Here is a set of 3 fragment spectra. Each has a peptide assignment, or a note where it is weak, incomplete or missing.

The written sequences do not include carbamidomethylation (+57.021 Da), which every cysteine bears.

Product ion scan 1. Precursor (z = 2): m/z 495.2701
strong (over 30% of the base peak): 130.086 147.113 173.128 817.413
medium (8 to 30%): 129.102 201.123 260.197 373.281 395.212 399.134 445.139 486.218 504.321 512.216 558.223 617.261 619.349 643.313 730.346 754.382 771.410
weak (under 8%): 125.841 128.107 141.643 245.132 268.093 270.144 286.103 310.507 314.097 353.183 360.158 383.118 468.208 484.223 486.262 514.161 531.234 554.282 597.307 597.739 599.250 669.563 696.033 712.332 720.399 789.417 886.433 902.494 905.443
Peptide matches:
* SLS[Dehydrated]TDMLIK | 85%
* SLST[Dehydrated]DMLIK | 5%
Positional isomers that this scan does not fully resolve.
Protein match: Citrate synthase (LOC113496076, A0A7E5VS57) | Observed mass: 988.526 Da
Fragment assignments under the best match: 147.113 is y1, 260.197 is y2, 373.281 is y3, 504.321 is y4, 619.349 is y5, 720.399 is y6, 789.417 is y7, 395.212 is y7^2+, 902.494 is y8, 201.123 is b2, 270.144 is b3, 486.218 is b5, 617.261 is b6, 730.346 is b7, 129.102 is y1-H2O, 130.086 is y1-NH3, 771.410 is y7-H2O, 353.183 is b4-H2O, 468.208 is b5-H2O, 599.250 is b6-H2O, 712.332 is b7-H2O, 173.128 is a2, 486.262 is p-H2O^2+, 245.132 is int(ML), 268.093 is int(S[Dehydrated]TD-H2O), 286.103 is int(S[Dehydrated]TD), 360.158 is int(DML)

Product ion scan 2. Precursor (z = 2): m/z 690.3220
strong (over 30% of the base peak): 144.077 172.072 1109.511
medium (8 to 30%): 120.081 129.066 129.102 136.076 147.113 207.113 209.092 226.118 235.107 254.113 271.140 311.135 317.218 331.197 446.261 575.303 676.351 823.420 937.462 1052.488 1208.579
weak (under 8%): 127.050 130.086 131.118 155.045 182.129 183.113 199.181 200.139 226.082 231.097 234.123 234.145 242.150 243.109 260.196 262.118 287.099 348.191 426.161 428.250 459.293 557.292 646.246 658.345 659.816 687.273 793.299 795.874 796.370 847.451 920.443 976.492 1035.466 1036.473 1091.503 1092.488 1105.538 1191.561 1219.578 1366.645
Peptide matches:
* [Carbamyl]-QVGDNFTEEGLK | 60%
Observed mass: 1378.629 Da
Fragment assignments: 147.113 is y1, 260.196 is y2, 317.218 is y3, 446.261 is y4, 575.303 is y5, 676.351 is y6, 823.420 is y7, 937.462 is y8, 1052.488 is y9, 1109.511 is y10, 1208.579 is y11, 172.072 is b1, 271.140 is b2, 129.102 is y1-H2O, 130.086 is y1-NH3, 428.250 is y4-H2O, 557.292 is y5-H2O, 658.345 is y6-H2O, 920.443 is y8-NH3, 1035.466 is y9-NH3, 1091.503 is y10-H2O, 1092.488 is y10-NH3, 1191.561 is y11-NH3, 254.113 is b2-NH3, 311.135 is b3-NH3, 426.161 is b4-NH3, 687.273 is b6-NH3, 144.077 is a1, 231.097 is int(TE), 234.123 is int(NF-CO), 262.118 is int(NF), 287.099 is int(GDN), 120.081 is F immonium, 1036.473 is y9-NH3 iso1

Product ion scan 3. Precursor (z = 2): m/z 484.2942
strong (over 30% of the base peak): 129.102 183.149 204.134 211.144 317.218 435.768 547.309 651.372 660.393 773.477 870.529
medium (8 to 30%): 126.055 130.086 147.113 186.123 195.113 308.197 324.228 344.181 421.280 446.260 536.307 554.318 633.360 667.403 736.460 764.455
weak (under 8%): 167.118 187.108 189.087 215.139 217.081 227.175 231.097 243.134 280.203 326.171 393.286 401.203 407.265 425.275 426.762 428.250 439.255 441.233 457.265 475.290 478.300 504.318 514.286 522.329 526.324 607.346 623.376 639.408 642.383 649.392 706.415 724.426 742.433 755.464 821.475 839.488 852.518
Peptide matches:
* PPILTELGK | 99%
Protein match: Citrate synthase (LOC113496076, A0A7E5VS57) | Observed mass: 966.574 Da
Fragment assignments: 147.113 is y1, 204.134 is y2, 317.218 is y3, 446.260 is y4, 547.309 is y5, 660.393 is y6, 773.477 is y7, 870.529 is y8, 435.768 is y8^2+, 195.113 is b2, 308.197 is b3, 421.280 is b4, 522.329 is b5, 651.372 is b6, 764.455 is b7, 821.475 is b8, 129.102 is y1-H2O, 130.086 is y1-NH3, 186.123 is y2-H2O, 187.108 is y2-NH3, 428.250 is y4-H2O, 642.383 is y6-H2O, 755.464 is y7-H2O, 852.518 is y8-H2O, 426.762 is y8-H2O^2+, 504.318 is b5-H2O, 633.360 is b6-H2O, 167.118 is a2, 280.203 is a3, 393.286 is a4, 623.376 is a6, 736.460 is a7, 475.290 is p-H2O^2+, 183.149 is int(PI-CO), 211.144 is int(PI), 215.139 is int(LT), 227.175 is int(IL), 231.097 is int(TE), 243.134 is int(EL), 324.228 is int(PIL), 326.171 is int(LTE-H2O), 344.181 is int(LTE), 401.203 is int(TELG), 425.275 is int(PILT), 457.265 is int(ILTE), 554.318 is int(PILTE), 667.403 is int(PILTEL)

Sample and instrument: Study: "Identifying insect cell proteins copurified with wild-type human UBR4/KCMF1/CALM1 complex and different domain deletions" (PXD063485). Sample from Trichoplusia ni. Recorded for this sample: strain: High Five cells; material: purified recombinant human UBR4/KCMF1/CALM1 complex with copurified insect proteins; extract: HisTrap affinity and size-exclusion purification. The peptides come from proteins digested with trypsin. Acquisition: HCD on Orbitrap Exploris 480.